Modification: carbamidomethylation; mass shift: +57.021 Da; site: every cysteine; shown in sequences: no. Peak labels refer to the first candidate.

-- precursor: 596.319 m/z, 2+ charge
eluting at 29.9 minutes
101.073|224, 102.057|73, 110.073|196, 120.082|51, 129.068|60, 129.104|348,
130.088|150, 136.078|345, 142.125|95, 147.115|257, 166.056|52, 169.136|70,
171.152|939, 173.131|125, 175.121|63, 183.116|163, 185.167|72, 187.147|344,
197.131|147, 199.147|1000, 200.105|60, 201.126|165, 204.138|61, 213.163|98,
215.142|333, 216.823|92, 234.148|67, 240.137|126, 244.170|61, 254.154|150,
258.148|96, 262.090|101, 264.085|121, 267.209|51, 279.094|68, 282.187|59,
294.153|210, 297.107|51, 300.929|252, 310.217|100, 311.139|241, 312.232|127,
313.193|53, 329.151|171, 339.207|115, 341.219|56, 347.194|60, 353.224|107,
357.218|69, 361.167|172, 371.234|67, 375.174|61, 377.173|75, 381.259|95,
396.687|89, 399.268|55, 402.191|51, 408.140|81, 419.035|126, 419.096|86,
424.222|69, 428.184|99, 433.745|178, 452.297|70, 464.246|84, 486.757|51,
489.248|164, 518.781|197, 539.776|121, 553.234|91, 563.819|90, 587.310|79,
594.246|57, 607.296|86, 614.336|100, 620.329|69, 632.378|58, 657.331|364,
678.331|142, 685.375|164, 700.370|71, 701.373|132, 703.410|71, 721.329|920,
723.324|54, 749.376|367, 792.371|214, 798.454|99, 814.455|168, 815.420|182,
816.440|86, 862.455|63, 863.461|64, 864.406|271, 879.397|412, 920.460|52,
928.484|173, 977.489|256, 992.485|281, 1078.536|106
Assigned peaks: 147.115: y1 +K, 234.148: y2 +S, 620.329: y5 +EEK, 749.376: y6 +E, 864.406: y7 +D, 977.489: y8 +L, 489.248: y8 2+, 1078.536: y9 +T, 539.776: y9 2+, 215.142: b2 +LT, 129.104: y1-H2O, 130.088: y1-NH3, 197.131: b2-H2O, 310.217: b3-H2O, 187.147: a2, 587.310: parent-H2O 2+, 102.057: imm(E)
Ranked matches:
- LTLDEEEKSK (almost certain, 98%)
Modified residues: none | Formula: C50H86N12O21 | Monoisotopic mass: 1190.6030 Da | Observed mass: 1190.623 Da | Residues whose order the peaks leave open: E6-K8

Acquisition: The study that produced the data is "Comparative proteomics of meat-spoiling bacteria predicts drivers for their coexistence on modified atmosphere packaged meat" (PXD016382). Conditions of this sample: material: bacterial cells; medium: meat simulation medium; time: exponential growth phase. Digestion protease: trypsin. The spectra come from Q Exactive HF-X, and fragmentation was by HCD.